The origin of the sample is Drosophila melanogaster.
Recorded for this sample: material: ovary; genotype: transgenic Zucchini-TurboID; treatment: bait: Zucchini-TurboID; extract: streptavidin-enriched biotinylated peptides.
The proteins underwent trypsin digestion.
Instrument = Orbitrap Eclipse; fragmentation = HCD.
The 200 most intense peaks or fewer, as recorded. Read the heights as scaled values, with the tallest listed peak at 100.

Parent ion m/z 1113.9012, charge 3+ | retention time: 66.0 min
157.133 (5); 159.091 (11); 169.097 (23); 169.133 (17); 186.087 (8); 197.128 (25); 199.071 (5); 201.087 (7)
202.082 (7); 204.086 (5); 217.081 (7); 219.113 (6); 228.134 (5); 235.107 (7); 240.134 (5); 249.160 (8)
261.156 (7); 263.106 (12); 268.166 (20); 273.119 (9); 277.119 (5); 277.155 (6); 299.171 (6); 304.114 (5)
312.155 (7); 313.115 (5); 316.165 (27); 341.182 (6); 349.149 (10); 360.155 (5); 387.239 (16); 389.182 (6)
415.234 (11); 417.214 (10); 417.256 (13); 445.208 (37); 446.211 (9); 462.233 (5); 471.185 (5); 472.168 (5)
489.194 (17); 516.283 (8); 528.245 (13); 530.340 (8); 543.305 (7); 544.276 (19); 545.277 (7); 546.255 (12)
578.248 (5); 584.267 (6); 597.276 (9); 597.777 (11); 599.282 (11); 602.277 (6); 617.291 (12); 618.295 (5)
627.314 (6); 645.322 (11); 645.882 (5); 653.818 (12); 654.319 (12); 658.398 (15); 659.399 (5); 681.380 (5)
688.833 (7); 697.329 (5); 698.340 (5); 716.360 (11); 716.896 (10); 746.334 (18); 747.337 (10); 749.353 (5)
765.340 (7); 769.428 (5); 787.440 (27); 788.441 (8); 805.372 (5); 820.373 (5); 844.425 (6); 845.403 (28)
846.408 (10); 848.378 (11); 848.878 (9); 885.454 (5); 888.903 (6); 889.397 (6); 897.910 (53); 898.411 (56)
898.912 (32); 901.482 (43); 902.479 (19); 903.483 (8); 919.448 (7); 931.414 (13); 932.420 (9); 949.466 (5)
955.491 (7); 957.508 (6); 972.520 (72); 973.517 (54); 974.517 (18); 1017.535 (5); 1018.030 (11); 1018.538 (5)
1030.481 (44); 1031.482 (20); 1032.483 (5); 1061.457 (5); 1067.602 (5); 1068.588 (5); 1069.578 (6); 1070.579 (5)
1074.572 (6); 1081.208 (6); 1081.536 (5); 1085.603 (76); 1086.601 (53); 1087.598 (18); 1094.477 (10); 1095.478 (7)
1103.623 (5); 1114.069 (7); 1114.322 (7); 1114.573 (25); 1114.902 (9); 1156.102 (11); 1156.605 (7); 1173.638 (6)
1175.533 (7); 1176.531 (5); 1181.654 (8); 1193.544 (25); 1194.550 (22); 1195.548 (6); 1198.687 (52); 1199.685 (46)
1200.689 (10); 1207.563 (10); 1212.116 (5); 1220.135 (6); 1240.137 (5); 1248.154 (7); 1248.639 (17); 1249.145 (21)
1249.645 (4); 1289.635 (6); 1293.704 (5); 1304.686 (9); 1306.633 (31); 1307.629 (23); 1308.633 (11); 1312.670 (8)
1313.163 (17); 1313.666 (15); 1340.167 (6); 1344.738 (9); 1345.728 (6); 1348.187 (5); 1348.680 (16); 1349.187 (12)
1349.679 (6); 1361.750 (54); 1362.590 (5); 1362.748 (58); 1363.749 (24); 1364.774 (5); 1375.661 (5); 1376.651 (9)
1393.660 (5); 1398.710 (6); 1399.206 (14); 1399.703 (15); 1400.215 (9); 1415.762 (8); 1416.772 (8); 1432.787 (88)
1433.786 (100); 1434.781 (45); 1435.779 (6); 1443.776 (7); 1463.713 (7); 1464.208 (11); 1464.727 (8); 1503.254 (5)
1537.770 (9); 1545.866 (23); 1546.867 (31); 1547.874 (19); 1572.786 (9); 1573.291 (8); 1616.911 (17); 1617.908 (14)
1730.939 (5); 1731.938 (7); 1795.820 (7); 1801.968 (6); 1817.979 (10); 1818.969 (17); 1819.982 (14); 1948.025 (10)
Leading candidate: VPAFETAEGQYLSESNAIAYLLANEQLRGGK
Estimated confidence: 99%
Elemental formula: C148H231N39O49; Theoretical neutral mass: 3338.6783 Da; Bonds covered: 26 of 30; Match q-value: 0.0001; Organism: Drosophila melanogaster; Measured neutral mass: 3338.682 Da; Order not shown by the fragments: V1-P2, G9-Q10, G29-K31
Annotation: 261.156 -> y3; 417.256 -> y4; 530.340 -> y5; 658.398 -> y6; 787.440 -> y7; 901.482 -> y8; 972.520 -> y9; 1085.603 -> y10; 543.305 -> y10 2+; 1198.687 -> y11; 1361.750 -> y12; 681.380 -> y12 2+; 1432.787 -> y13; 716.896 -> y13 2+; 1545.866 -> y14; 1616.911 -> y15; 1730.939 -> y16; 1817.979 -> y17; 1017.535 -> y19 2+; 1248.154 -> y23 2+; 1312.670 -> y24 2+; 1348.187 -> y25 2+; 1398.710 -> y26 2+; 197.128 -> b2; 268.166 -> b3; 415.234 -> b4; 544.276 -> b5; 645.322 -> b6; 716.360 -> b7; 845.403 -> b8; 1030.481 -> b10; 1193.544 -> b11; 1306.633 -> b12; 1393.660 -> b13; 769.428 -> y7-H2O; 955.491 -> y9-NH3; 1067.602 -> y10-H2O; 1181.654 -> y11-NH3; 1415.762 -> y13-NH3; 627.314 -> b6-H2O; 1175.533 -> b11-H2O; 1375.661 -> b13-H2O; 169.133 -> a2; 387.239 -> a4; 516.283 -> a5; 169.097 -> int. PA; 186.087 -> int. GQ; 199.071 -> int. SE-H2O; 201.087 -> int. AE; 202.082 -> int. SN; 217.081 -> int. SE; 219.113 -> int. AF; 235.107 -> int. AY; 249.160 -> int. YL-CO; 273.119 -> int. SNA; 277.119 -> int. FE; 277.155 -> int. YL; 299.171 -> int. NAI; 304.114 -> int. SES; 316.165 -> int. PAF; 349.149 -> int. GQY; 445.208 -> int. PAFE; 462.233 -> int. GQYL; 546.255 -> int. PAFET; 617.291 -> int. PAFETA; 446.211 -> int. PAFE M+1; 545.277 -> b5 M+1; 618.295 -> int. PAFETA M+1; 659.399 -> y6 M+1; 788.441 -> y7 M+1; 846.408 -> b8 M+1; 902.479 -> y8 M+1; 903.483 -> y8 M+2; 973.517 -> y9 M+1; 974.517 -> y9 M+2; 1018.030 -> y19 2+ M+1; 1018.538 -> y19 2+ M+2; 1031.482 -> b10 M+1; 1032.483 -> b10 M+2; 1086.601 -> y10 M+1; 1087.598 -> y10 M+2; 1176.531 -> b11-H2O M+1; 1194.550 -> b11 M+1; 1195.548 -> b11 M+2; 1199.685 -> y11 M+1; 1200.689 -> y11 M+2; 1307.629 -> b12 M+1; 1308.633 -> b12 M+2; 1313.163 -> y24 2+ M+1; 1313.666 -> y24 2+ M+2; 1348.680 -> y25 2+ M+1; 1349.187 -> y25 2+ M+2; 1349.679 -> y25 2+ M+3; 1362.748 -> y12 M+1; 1363.749 -> y12 M+2; 1399.206 -> y26 2+ M+1; 1399.703 -> y26 2+ M+2; 1400.215 -> y26 2+ M+3; 1416.772 -> y13-NH3 M+1; 1433.786 -> y13 M+1; 1434.781 -> y13 M+2; 1435.779 -> y13 M+3; 1546.867 -> y14 M+1; 1547.874 -> y14 M+2; 1617.908 -> y15 M+1; 1731.938 -> y16 M+1; 1818.969 -> y17 M+1; 1819.982 -> y17 M+2